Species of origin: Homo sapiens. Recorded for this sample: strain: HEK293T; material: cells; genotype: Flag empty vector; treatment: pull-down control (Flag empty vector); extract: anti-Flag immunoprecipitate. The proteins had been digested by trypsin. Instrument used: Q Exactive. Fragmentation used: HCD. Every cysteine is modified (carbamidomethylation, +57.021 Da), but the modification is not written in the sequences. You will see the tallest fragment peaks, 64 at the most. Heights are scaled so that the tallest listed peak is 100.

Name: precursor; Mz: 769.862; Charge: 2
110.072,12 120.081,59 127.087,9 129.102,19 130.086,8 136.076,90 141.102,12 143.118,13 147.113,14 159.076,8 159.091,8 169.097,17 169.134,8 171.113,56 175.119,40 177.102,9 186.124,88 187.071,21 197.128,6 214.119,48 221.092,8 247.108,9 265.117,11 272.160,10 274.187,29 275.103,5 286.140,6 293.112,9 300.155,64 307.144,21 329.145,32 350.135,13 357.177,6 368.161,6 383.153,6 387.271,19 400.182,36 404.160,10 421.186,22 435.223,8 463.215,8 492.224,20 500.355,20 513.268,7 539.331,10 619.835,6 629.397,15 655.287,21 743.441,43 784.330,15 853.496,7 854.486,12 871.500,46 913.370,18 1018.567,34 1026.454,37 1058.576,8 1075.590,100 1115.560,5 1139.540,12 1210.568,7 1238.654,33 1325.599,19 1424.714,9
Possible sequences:
- NVDAILEEYANCK 99%
Modified residues: only the fixed ones
Formula: C65H103N17O24S
Theoretical neutral mass: 1537.7083 Da
Intensity explained: 45%
Cleavages seen: 11 of 12
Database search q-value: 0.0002
Species: Homo sapiens
Measured neutral mass: 1537.709 Da
Stretches of unproven order: N1-V2
Identified fragments:
136.076: immonium Y
186.124: a2+
300.155: int. DAI
214.119: b2+
1026.454: y8+
400.182: b4+
329.145: b3+
421.186: y3+
307.144: y2+
655.287: y5+
492.224: y4+
129.102: y1-H2O+
1325.599: y11+
913.370: y7+
784.330: y6+
147.113: y1+
1139.540: y9+
404.160: y3-NH3+
130.086: y1-NH3+
1210.568: y10+
513.268: b5+
383.153: b4-NH3+
286.140: int. VDA